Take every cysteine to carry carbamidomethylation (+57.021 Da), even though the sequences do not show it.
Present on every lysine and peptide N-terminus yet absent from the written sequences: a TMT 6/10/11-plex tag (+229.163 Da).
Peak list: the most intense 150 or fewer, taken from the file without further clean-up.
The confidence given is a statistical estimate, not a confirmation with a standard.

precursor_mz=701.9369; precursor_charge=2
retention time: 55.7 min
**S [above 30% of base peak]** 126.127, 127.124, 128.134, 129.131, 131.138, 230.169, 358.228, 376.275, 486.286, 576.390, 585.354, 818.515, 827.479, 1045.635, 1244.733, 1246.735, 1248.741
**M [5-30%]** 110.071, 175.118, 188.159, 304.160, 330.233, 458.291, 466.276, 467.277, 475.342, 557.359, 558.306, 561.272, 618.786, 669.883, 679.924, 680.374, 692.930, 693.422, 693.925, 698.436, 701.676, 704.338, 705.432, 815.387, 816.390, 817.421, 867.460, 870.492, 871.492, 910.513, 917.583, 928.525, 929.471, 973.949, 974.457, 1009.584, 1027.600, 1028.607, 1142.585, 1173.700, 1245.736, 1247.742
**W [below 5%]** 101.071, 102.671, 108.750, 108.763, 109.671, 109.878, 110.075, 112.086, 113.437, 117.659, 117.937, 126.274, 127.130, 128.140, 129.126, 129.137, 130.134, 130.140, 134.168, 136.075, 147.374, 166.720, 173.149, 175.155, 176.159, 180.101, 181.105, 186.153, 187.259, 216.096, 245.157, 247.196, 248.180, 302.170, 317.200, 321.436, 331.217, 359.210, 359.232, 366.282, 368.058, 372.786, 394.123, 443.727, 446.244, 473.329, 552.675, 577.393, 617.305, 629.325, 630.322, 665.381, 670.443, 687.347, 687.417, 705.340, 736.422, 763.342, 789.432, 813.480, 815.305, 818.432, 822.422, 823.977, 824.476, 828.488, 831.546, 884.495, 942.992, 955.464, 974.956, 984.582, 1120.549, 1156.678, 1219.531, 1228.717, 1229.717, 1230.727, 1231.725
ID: QQVLETVK
Confidence: 99%
Other candidates: n/a
PTMs: only the fixed ones
Theoretical neutral mass: 1401.8597 Da
Precursor error: -0.3 ppm
Share of listed intensity explained: 65%
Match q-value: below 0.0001
Protein: Aminopeptidase (ENPEP, A0ABI7YXB6)
Residues: 921-928
Organism: Felis catus
Observed mass: 1401.859 Da
Identified fragments: 126.127: reporter; 131.138: reporter; 128.134: reporter; 127.124: reporter; 230.169: tag ion; 376.275: y1; 818.515: y5; 486.286: b2; 358.228: b1; 129.131: reporter; 585.354: b3; 827.479: b5; 576.390: y3; 1045.635: y7; 698.436: b4; 705.432: y4; 693.422: precursor-NH3^2; 917.583: y6; 928.525: b6; 330.233: a1; 557.359: a3; 475.342: y2; 692.930: precursor-H2O^2; 1027.600: b7; 458.291: a2; 1009.584: b7-H2O; 910.513: b6-H2O; 1028.607: b7 iso1; 693.925: precursor-NH3^2 iso1; 130.140: reporter; 128.140: reporter; 828.488: b5 iso1; 127.130: reporter; 687.417: y4-H2O; 129.126: reporter; 130.134: reporter; 101.071: imm. Q; 129.137: reporter; 577.393: y3 iso1; 670.443: a4; 359.232: b1 iso1

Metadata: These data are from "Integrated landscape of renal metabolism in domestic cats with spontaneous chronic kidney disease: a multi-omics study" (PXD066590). This sample is of Felis catus origin. Sample details: material: kidney cortex. The protease here was trypsin. Tandem mass spectra were obtained on Orbitrap Fusion Lumos.